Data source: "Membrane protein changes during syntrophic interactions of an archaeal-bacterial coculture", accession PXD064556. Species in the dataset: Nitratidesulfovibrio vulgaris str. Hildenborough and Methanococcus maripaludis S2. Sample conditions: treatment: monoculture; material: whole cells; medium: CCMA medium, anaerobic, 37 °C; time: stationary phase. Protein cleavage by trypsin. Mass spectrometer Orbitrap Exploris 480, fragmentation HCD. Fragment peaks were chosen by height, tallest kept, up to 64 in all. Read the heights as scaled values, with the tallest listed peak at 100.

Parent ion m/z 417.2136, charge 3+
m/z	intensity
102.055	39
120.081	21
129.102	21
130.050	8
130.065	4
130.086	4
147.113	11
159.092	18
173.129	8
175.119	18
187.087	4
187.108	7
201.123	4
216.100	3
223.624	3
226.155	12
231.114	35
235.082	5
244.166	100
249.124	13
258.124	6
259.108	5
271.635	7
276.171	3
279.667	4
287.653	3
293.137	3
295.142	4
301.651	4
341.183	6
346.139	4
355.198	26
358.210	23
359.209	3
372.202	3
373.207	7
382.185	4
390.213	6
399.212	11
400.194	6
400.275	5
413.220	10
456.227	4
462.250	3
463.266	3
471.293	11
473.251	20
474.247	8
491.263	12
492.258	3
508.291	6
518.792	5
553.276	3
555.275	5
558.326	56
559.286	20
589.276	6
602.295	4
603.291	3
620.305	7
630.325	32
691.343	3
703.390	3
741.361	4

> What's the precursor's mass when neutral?
1248.619 Da, from (m/z − 1.00728) × 3.

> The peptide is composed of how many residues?
Its length is 10 residues.

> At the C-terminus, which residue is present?
K, lysine.

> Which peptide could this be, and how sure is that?
KFNTEAWEPK - 99%

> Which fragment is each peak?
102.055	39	immonium E
120.081	21	immonium F
129.102	21	y1-H2O
130.050	8	?
130.065	4	?
130.086	4	y1-NH3
147.113	11	y1
159.092	18	immonium W
173.129	8	?
175.119	18	?
187.087	4	?
187.108	7	y3^2
201.123	4	?
216.100	3	int. NT
223.624	3	?
226.155	12	y2-H2O
231.114	35	?
235.082	5	?
244.166	100	y2
249.124	13	?
258.124	6	int. AW
259.108	5	?
271.635	7	y4-NH3^2
276.171	3	b2
279.667	4	?
287.653	3	?
293.137	3	?
295.142	4	?
301.651	4	b5-H2O^2
341.183	6	?
346.139	4	?
355.198	26	y3-H2O
358.210	23	?
359.209	3	?
372.202	3	b3-H2O
373.207	7	y3
382.185	4	?
390.213	6	b3
399.212	11	?
400.194	6	?
400.275	5	?
413.220	10	?
456.227	4	?
462.250	3	?
463.266	3	a4
471.293	11	?
473.251	20	b4-H2O
474.247	8	?
491.263	12	b4
492.258	3	?
508.291	6	?
518.792	5	?
553.276	3	?
555.275	5	?
558.326	56	?
559.286	20	y4
589.276	6	?
602.295	4	b5-H2O
603.291	3	?
620.305	7	b5
630.325	32	y5
691.343	3	b6
703.390	3	?
741.361	4	y6-H2O